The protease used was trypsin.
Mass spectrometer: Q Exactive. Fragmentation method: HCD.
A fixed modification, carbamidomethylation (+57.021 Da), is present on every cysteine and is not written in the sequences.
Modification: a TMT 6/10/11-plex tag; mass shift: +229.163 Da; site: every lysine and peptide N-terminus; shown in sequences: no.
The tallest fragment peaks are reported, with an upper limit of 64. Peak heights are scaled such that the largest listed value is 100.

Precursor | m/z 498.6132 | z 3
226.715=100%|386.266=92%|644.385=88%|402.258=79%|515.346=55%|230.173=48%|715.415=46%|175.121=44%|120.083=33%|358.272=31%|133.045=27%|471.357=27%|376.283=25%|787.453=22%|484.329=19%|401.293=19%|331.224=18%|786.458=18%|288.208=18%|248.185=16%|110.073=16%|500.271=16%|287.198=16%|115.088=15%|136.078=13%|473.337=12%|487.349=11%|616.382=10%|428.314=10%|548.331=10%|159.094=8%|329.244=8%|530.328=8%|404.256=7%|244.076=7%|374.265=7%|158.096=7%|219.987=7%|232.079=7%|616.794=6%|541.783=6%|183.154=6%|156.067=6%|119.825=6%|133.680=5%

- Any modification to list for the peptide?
  Yes, the peptide carries oxidation on M8.

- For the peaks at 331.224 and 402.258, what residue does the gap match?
  With a residue mass of 71.037, alanine (A) matches the gap of 71.034.

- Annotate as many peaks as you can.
  y1+ +R at 175.12; y2+ +L at 288.21; y3+ +L at 401.29; y4+ +M(ox) at 548.33; b1+ +T at 331.22; b2+ +A at 402.26; b3+ +I at 515.35; b4+ +E at 644.39; b6+ +AA at 786.46; y1-NH3+ at 158.10; y4-CH4SO+ at 484.33; y4-H2O+ at 530.33; a2+ at 374.27; a3+ at 487.35; imm. C(cam) at 133.05; tag ion at 230.17

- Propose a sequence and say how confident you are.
  TAIEAACM(ox)LLR
P(correct): 0.99
Competing matches: nothing close